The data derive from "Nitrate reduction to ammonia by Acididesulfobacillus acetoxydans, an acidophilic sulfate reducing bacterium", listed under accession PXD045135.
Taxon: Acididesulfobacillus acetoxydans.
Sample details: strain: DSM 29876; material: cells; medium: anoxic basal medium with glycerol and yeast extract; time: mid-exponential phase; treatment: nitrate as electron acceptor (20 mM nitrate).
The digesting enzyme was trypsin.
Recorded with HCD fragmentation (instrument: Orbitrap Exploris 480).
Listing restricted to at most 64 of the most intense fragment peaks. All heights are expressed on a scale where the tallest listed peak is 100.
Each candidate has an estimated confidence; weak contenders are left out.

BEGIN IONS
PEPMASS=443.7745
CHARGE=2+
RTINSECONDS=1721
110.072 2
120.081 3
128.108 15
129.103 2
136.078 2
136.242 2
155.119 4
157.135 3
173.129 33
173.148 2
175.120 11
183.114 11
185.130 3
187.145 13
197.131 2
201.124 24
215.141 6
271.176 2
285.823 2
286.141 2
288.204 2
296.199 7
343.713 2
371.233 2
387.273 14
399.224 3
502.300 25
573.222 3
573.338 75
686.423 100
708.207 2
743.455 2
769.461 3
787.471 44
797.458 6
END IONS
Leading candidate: VTLADVLR [50%] or VTIADVLR [50%]
Mass alone cannot separate the I and L versions.
Observed mass: 885.534 Da
Peak identities (best match): 175.120 [y(1)], 288.204 [y(2)], 387.273 [y(3)], 502.300 [y(4)], 573.338 [y(5)], 686.423 [y(6)], 343.713 [y(6)²⁺], 787.471 [y(7)], 201.124 [b(2)], 271.176 [y(2)-NH3], 769.461 [y(7)-H2O], 183.114 [b(2)-H2O], 296.199 [b(3)-H2O], 173.129 [a(2)], 157.135 [int. LA-CO], 185.130 [int. LA], 187.145 [int. TL-CO], 197.131 [int. TL-H2O], 215.141 [int. TL], 286.141 [int. ADV], 399.224 [int. LADV]